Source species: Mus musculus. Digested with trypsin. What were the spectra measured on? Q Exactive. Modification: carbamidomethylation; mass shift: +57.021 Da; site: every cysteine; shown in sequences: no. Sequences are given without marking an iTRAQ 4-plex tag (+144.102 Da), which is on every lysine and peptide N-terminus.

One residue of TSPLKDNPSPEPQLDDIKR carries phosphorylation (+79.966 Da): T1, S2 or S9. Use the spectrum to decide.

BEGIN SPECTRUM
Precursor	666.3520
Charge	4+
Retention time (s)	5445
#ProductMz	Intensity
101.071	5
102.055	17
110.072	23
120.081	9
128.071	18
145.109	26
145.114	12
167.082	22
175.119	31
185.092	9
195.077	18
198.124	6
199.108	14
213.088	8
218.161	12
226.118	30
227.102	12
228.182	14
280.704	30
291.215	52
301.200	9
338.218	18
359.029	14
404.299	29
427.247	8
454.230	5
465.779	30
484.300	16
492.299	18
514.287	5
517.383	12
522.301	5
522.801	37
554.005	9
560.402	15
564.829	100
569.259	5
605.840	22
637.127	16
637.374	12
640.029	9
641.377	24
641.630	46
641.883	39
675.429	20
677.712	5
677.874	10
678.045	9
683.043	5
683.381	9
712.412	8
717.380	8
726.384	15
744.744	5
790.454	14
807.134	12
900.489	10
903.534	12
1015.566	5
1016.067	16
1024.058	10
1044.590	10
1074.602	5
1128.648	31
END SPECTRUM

S9 is the modified position, so the peptide reads TSPLKDNPS[+79.9663]PEPQLDDIKR. The fragment evidence, b6++ at 465.779, b7++ at 522.801 and b7 at 1044.590, agrees with S9 but not with S2. Modification at S9 explains b6++ at 465.779, b7++ at 522.801 and b7 at 1044.590; modification at T1 does not.

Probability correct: 99%
Peak identities:
564.829 y8++
522.801 b7++
175.119 y1
1128.648 y8
465.779 b6++
280.704 y3++
145.109 tag ion
605.840 b9-H3PO4++
675.429 y4
338.218 y4++
102.055 Imm-E
560.402 y3
790.454 y5
903.534 y6
218.161 a1
677.874 y10++
1044.590 b7
712.412 internal-PLKDN
101.071 Imm-Q
514.287 b7-NH3++
569.259 internal-PQLDD
454.230 internal-PQLD